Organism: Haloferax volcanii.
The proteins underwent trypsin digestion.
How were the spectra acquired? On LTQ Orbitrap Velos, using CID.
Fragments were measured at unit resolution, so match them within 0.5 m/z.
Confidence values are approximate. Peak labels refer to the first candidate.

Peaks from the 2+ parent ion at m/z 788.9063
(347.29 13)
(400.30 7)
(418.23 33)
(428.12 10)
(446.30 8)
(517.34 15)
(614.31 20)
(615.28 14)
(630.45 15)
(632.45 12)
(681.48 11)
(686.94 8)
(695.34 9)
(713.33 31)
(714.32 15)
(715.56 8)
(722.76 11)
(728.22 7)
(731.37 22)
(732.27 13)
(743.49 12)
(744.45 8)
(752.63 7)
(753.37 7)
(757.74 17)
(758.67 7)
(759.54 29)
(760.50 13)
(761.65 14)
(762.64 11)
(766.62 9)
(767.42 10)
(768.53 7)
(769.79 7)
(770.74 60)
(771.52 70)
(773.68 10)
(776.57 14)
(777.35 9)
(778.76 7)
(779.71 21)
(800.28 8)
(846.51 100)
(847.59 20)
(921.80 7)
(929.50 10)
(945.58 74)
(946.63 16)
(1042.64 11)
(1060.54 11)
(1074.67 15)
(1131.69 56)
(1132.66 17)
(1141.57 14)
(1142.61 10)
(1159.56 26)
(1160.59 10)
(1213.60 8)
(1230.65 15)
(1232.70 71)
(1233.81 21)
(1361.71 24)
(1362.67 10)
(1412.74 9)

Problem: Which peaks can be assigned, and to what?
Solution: 347.29: y3, 418.23: y4, 517.34: y5, 630.45: y6, 759.54: y7, 846.51: y8, 945.58: y9, 1074.67: y10, 1131.69: y11, 1232.70: y12, 1361.71: y13, 681.48: y13++, 446.30: b4, 731.37: b7, 1060.54: b10, 1159.56: b11, 1230.65: b12, 400.30: y4-H2O, 428.12: b4-H2O, 614.31: b6-H2O, 713.33: b7-H2O, 800.28: b8-H2O, 929.50: b9-H2O, 1141.57: b11-H2O, 1213.60: b12-NH3, 1412.74: b14-H2O, 732.27: b7 13C, 760.50: y7 13C, 847.59: y8 13C, 946.63: y9 13C, 1132.66: y11 13C, 1142.61: b11-H2O 13C, 1160.59: b11 13C, 1233.81: y12 13C, 1362.67: y13 13C

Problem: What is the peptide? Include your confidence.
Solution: NTETGEVSELVATVK (99%)